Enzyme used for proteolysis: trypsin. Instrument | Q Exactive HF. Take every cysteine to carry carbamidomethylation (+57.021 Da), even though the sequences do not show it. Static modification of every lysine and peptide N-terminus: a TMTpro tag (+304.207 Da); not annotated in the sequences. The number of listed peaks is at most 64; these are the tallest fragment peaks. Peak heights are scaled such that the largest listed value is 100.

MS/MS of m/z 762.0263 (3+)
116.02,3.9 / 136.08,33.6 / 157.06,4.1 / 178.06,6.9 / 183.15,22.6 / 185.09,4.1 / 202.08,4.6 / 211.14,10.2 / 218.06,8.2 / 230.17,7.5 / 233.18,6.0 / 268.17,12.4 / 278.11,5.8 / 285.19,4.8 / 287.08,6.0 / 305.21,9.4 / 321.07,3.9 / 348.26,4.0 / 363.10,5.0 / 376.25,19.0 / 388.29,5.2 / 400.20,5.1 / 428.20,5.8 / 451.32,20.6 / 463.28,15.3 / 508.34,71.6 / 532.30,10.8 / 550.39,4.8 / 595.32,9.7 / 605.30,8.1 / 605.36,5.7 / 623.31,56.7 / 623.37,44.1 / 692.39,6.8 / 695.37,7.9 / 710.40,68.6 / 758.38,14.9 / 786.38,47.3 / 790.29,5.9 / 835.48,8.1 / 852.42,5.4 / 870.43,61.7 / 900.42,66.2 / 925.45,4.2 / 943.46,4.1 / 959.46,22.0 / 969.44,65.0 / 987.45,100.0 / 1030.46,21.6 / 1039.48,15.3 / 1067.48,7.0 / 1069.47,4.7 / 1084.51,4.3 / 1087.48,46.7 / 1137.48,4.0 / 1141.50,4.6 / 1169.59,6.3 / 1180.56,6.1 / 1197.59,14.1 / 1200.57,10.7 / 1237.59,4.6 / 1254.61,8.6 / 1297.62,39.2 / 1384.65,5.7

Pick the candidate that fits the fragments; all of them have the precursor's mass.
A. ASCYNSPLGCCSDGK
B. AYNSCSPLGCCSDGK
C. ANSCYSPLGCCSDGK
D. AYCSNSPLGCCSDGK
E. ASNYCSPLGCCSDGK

A fits best.

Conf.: confident, 99%
Assignments: immonium Y = 136.08, PL-28 internal = 183.15, SP internal = 185.09, NS internal = 202.08, PL internal = 211.14, GC internal = 218.06, PLG internal = 268.17, YN internal = 278.11, whole tag = 305.21, CC internal = 321.07, a1 = 348.26, CSD internal = 363.10, b1 = 376.25, PLGC internal = 428.20, y1 = 451.32, b2 = 463.28, y2 = 508.34, a3 = 595.32, b3-18 = 605.30, y3-18 = 605.36, b3 = 623.31, y3 = 623.37, y4-18 = 692.39, y4 = 710.40, a4 = 758.38, b4 = 786.38, y5-18 = 852.42, y5 = 870.43, b5 = 900.42, a6 = 959.46, b6-18 = 969.44, b6 = 987.45, y6 = 1030.46, b7-17 = 1067.48, y7-18 = 1069.47, b7 = 1084.51, y7 = 1087.48, a8 = 1169.59, b8-17 = 1180.56, b8 = 1197.59, y8 = 1200.57, b9-17 = 1237.59, b9 = 1254.61, y9 = 1297.62, y10 = 1384.65